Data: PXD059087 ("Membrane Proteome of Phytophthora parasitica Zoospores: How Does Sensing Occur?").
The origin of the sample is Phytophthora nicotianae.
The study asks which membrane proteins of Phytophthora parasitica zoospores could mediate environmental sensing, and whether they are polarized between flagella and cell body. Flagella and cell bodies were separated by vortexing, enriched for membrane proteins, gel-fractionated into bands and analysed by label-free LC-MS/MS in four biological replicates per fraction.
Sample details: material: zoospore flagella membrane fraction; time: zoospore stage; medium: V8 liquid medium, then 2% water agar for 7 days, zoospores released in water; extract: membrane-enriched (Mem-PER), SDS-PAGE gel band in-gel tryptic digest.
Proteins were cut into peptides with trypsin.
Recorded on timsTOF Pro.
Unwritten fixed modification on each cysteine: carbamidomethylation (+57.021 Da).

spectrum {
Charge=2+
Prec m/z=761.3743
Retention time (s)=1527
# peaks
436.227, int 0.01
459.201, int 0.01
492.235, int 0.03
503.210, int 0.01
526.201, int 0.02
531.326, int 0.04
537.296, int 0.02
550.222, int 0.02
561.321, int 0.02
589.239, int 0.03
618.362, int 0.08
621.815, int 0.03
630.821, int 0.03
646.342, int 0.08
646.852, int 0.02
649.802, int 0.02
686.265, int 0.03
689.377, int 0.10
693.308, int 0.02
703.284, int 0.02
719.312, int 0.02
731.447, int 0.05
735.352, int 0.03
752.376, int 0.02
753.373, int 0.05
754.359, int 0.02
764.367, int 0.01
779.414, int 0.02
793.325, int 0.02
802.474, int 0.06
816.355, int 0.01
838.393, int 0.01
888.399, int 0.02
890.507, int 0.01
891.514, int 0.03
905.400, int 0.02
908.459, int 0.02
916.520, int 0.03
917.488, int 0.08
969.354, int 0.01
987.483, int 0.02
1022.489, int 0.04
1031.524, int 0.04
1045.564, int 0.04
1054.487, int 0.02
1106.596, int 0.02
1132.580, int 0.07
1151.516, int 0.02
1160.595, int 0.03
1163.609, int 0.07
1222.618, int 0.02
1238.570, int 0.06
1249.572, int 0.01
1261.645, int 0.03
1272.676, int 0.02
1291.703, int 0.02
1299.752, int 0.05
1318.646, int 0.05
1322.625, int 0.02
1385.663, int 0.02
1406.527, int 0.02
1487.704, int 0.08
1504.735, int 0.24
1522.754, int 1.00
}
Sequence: FNQTNDIQLICR
Probability: 0.90
Modifications: only the fixed ones
Chemical formula: C64H104N20O21S
Calculated mass: 1520.7406 Da
Error: -4.3 ppm
Intensity explained: 14%
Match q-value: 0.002
Order taken from the database: F1-N2, L9-R12
Fragment ions:
y4	561.321
y10-H2O^2	621.815
y10^2	630.821
y5	689.377
p-H2O^2	752.376
y6	802.474
b7-NH3	816.355
y7	917.488
y8	1031.524
y9	1132.580
Likely co-fragmented peptide: GFGTDENALSSAVVR, 2+, precursor 761.88. Ions: y5 531.326, y6 618.362, y7 731.447, b9 905.400, y9 916.520, y10 1045.564, y11 1160.595, b13 1249.572, y12 1261.645